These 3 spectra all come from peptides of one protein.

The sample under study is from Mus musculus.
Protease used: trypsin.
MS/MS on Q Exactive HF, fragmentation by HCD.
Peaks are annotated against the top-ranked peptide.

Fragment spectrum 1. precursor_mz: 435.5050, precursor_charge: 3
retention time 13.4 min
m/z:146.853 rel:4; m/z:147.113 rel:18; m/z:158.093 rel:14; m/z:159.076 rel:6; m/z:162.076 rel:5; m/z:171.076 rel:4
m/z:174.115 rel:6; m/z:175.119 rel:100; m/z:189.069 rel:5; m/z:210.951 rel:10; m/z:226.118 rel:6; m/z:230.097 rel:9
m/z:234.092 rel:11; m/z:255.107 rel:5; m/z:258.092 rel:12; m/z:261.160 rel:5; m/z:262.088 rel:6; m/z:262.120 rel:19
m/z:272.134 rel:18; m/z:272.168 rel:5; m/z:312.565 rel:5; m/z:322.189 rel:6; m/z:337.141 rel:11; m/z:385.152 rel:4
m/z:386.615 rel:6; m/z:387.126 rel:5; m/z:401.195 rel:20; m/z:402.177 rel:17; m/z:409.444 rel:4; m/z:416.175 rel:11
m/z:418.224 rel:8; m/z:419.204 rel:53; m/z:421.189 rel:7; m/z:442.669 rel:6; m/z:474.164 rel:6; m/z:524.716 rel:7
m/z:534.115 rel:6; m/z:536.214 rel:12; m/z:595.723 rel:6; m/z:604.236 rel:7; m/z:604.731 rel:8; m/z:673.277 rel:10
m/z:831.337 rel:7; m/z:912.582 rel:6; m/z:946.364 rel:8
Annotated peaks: 147.113 is y1, 230.097 is a2, 258.092 is b2, 261.160 is y2, 337.141 is y5++, 385.152 is b7++, 416.175 is y7++, 421.189 is y3, 442.669 is b8++, 474.164 is b4, 536.214 is y4, 595.723 is y10-NH3++, 604.236 is y10++, 673.277 is y5, 831.337 is y7, 946.364 is y8
Sequences that fit: {"PC[Carbamidomethyl]TDGTHDC[Carbamidomethyl]NK": "99%"}

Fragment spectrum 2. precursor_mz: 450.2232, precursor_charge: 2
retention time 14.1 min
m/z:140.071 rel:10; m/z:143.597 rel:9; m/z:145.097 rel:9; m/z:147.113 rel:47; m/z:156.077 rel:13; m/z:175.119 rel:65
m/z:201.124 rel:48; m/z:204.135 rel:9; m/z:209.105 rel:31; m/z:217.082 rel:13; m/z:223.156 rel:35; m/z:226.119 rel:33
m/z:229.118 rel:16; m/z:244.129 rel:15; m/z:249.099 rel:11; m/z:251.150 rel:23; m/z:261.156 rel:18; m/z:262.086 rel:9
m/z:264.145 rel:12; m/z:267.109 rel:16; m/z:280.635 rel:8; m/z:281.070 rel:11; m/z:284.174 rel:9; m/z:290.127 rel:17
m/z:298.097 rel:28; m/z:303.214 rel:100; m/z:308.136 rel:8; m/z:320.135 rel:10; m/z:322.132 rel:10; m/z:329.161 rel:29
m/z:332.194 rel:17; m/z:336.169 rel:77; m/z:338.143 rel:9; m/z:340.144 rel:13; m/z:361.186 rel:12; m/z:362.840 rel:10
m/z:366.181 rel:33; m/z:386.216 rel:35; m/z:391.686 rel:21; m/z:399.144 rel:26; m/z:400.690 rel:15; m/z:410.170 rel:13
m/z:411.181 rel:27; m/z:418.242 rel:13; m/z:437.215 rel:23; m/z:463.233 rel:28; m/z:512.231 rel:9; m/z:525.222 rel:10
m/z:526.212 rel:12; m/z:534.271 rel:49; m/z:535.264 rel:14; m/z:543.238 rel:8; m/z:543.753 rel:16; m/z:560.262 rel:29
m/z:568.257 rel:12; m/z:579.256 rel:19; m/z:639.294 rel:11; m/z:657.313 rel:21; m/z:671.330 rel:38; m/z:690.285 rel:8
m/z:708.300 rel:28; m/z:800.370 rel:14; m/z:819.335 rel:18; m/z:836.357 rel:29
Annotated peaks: 147.113 is y1, 201.124 is a2, 229.118 is b2, 244.129 is y2-NH3, 261.156 is y2, 332.194 is y3, 336.169 is y6++, 340.144 is HAM internal, 366.181 is b3, 391.686 is y7-H2O++, 400.690 is y7++, 411.181 is HAMA internal, 437.215 is b4, 463.233 is y4, 534.271 is y5, 568.257 is b5, 639.294 is b6, 671.330 is y6, 800.370 is y7
Sequences that fit: {"VEHAMANK": "99%"}

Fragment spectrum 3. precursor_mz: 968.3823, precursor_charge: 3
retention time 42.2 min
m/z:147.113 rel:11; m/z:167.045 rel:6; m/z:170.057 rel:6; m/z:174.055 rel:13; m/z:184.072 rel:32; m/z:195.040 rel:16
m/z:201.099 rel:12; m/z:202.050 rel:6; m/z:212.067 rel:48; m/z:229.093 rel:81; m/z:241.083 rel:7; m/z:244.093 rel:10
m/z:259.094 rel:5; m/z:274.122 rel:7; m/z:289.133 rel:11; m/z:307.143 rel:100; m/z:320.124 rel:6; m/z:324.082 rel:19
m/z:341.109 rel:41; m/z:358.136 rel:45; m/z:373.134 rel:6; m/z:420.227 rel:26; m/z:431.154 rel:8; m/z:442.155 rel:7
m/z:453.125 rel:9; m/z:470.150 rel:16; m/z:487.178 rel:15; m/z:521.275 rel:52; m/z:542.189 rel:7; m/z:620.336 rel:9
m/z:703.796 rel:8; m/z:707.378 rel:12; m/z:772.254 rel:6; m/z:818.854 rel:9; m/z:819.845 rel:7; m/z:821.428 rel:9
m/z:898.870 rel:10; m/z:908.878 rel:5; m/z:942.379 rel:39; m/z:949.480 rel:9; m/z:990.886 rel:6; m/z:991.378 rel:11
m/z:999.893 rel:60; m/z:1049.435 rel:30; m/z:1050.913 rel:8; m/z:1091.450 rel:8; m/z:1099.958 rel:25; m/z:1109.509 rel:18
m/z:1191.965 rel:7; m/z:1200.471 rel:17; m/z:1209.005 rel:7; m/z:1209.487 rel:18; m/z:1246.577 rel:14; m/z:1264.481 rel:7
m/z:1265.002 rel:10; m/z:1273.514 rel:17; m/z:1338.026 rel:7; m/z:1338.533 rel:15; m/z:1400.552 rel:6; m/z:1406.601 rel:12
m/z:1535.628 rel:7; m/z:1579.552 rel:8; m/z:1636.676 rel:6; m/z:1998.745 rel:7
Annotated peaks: 147.113 is y1, 201.099 is a2, 212.067 is b2-NH3, 229.093 is b2, 241.083 is EE-H2O internal, 244.093 is NE internal, 259.094 is EE internal, 274.122 is IC[Carbamidomethyl] internal, 289.133 is y2-H2O, 307.143 is y2, 320.124 is W[Dioxidation]T internal, 341.109 is b3-NH3, 358.136 is b3, 373.134 is NEE internal, 420.227 is y3, 470.150 is b4-NH3, 487.178 is b4, 521.275 is y4, 620.336 is y5, 703.796 is y11++, 707.378 is y6, 818.854 is y13++, 821.428 is y7, 898.870 is y14++, 942.379 is y15++, 949.480 is y8, 990.886 is y16-H2O++, 991.378 is y16-NH3++, 999.893 is y16++, 1049.435 is y17++, 1091.450 is y18-NH3++, 1099.958 is y18++, 1109.509 is y9, 1200.471 is y19-NH3++, 1209.005 is y19++, 1246.577 is y10, 1264.481 is y20-H2O++, 1265.002 is y20-NH3++, 1273.514 is y20++, 1338.026 is y21++, 1338.533 is y21++ iso1, 1406.601 is y11, 1535.628 is y12, 1636.676 is y13, 1998.745 is y16
Sequences that fit: {"NNEEW[Dioxidation]TVDSC[Carbamidomethyl]TEC[Carbamidomethyl]HC[Carbamidomethyl]QNSVTIC[Carbamidomethyl]K": "90%"}

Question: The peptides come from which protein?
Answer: Thrombospondin-1 (Thbs1, P35441).

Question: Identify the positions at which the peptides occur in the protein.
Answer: NNEEWTVDSCTECHCQNSVTICK (327-349), VEHAMANK (634-641), PCTDGTHDCNK (649-659).

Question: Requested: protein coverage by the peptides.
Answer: 4% of the sequence (42 out of 1170 residues).